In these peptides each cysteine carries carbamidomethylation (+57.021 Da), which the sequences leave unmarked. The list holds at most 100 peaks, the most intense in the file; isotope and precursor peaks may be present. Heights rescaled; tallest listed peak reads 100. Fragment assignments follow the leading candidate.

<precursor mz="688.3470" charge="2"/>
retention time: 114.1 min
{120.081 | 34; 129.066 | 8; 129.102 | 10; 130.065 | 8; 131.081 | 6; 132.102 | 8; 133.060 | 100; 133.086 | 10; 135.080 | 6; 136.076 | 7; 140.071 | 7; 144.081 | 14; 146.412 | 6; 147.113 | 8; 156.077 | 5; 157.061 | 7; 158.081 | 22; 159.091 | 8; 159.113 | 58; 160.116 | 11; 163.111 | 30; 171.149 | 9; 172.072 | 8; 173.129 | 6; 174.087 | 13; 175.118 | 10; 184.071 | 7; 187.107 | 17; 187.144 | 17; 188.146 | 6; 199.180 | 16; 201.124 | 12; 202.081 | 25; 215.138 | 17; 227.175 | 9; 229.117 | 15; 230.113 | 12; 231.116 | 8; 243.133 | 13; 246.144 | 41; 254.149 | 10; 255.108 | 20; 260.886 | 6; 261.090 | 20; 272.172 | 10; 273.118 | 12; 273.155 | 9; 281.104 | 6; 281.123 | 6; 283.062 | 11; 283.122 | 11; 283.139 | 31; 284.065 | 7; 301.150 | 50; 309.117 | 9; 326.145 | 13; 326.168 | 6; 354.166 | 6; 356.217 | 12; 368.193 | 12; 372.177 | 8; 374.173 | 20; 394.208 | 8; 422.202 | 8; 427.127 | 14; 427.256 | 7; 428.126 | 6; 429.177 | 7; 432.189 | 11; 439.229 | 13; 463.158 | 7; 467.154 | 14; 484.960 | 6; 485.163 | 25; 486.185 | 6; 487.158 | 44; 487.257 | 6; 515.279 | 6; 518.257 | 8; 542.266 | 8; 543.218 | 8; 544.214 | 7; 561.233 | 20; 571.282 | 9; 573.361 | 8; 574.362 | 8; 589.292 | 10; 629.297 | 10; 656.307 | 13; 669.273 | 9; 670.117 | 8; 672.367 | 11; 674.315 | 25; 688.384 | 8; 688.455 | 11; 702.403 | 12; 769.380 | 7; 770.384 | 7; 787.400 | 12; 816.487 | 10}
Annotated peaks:
133.060: y1
246.144: y2
518.257: y5
589.292: y6
202.081: b2
301.150: b3
432.189: b4
561.233: b5
674.315: b6
787.400: b7
229.117: y2-NH3
571.282: y6-H2O
184.071: b2-H2O
283.139: b3-H2O
543.218: b5-H2O
656.307: b6-H2O
174.087: a2
273.155: a3
255.108: int. NGT-H2O
273.118: int. NGT
356.217: int. ELI
374.173: int. MEL
427.256: int. ELIA
487.257: int. MELI
Peptide: NSVMELIANGTLN
Confidence: 99%
Modified residues: none | Bond coverage: 9 of 12 | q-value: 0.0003 | Specificity: one end was not made by the enzyme

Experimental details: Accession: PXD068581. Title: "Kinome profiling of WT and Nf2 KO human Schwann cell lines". Derived from Homo sapiens. Sample details: strain: hTERT ipn02.3 2lambda Schwann cell line; material: cultured Schwann cells; genotype: NF2 knockout; clone: NF2 knockout clone 3; medium: DMEM with 10% fetal bovine serum; extract: multiplexed kinase inhibitor bead (MIB) enrichment. The peptides result from digestion with trypsin. Fragmentation: HCD; instrument: Q Exactive HF.